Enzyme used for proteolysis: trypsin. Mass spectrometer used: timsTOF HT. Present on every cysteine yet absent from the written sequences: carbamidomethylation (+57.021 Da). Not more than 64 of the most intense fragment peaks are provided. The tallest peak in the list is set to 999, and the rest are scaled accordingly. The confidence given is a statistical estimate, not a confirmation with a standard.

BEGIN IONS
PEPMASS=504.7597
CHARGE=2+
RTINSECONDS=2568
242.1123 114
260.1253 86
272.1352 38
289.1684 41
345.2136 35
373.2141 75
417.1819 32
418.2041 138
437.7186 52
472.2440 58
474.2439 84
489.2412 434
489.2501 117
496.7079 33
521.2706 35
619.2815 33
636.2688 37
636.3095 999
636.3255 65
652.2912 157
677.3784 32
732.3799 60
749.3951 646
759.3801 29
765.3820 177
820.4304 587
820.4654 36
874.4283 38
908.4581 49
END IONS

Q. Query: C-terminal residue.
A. Arginine, R.

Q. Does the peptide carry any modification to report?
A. No, there is none to report.

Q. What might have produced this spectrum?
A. TSALFAENR
Confidence in the match: 99%

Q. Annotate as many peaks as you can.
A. y5 636.3095; y6 749.3951; y7 820.4304; y4 489.2412; y3 418.2041; b3-18 242.1123; b3 260.1253; y2-17 272.1352; y5-17 619.2815

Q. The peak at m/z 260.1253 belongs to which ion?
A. The m/z 260.1253 peak is b3, meaning the first 3 residues (TSA), charge 1+.

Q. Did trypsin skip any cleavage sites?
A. It has none.